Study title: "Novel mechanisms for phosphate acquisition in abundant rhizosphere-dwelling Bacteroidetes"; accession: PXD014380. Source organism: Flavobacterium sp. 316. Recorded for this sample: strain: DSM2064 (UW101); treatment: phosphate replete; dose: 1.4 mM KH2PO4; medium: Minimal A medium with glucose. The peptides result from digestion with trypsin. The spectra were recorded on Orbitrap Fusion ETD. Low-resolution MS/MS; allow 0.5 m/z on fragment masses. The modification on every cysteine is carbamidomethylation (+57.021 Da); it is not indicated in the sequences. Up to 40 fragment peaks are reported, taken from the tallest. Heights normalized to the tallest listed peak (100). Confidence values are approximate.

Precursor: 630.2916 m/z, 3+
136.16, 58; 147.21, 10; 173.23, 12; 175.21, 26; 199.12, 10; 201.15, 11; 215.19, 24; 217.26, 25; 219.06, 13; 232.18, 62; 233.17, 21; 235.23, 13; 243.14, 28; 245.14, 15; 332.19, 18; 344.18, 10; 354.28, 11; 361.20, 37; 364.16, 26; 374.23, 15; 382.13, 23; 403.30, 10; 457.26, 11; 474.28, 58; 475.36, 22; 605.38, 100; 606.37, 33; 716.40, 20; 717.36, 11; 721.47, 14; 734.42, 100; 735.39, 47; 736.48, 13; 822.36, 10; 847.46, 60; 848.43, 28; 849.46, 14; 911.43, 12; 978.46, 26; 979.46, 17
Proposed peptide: MSYVSTGGGAMLEMLEGR (confidence 99%)
PTMs: none
Explained intensity: 78%
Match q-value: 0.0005
Protein: Phosphoglycerate kinase (pgk, A0AAC9CYZ8)
Position in protein: 368-385
Observed mass: 1887.853 Da
Residues the ladder does not order: M1-S2, V4-A10
Assignments: 136.16 immonium Y | 175.21 y1 | 201.15 b2-H2O | 215.19 y2-NH3 | 219.06 b2 | 232.18 y2 | 344.18 y3-NH3 | 361.20 y3 | 364.16 b3-H2O | 382.13 b3 | 457.26 y4-NH3 | 474.28 y4 | 475.36 y4 13C | 605.38 y5 | 606.37 y5 13C | 716.40 y6-H2O | 734.42 y6 | 735.39 y6 13C | 822.36 b9-H2O | 847.46 y7 | 848.43 y7 13C | 911.43 b10 | 978.46 y8 | 979.46 y8 13C